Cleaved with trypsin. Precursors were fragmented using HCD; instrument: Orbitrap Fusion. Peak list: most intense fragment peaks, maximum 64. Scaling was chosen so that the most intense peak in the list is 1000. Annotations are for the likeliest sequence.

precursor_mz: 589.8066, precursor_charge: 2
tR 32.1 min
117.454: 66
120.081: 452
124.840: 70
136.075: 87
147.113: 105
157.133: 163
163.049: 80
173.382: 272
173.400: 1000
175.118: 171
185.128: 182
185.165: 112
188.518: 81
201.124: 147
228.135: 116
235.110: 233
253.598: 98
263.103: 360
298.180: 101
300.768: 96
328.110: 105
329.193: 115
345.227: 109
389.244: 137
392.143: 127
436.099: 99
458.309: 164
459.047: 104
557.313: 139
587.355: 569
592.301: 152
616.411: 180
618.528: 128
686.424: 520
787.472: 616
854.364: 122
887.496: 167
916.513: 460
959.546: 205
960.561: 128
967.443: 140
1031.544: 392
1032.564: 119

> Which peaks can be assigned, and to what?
[(175.118, "y1 +R"), (345.227, "y3 +AV"), (458.309, "y4 +L"), (587.355, "y5 +E"), (686.424, "y6 +V"), (787.472, "y7 +T"), (916.513, "y8 +E"), (1031.544, "y9 +D"), (263.103, "b2 +FD"), (392.143, "b3 +E"), (235.110, "a2"), (157.133, "int LA-CO"), (185.128, "int LA"), (201.124, "int TV"), (120.081, "Imm-F")]

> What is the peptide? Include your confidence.
FDETVELAVR, 99%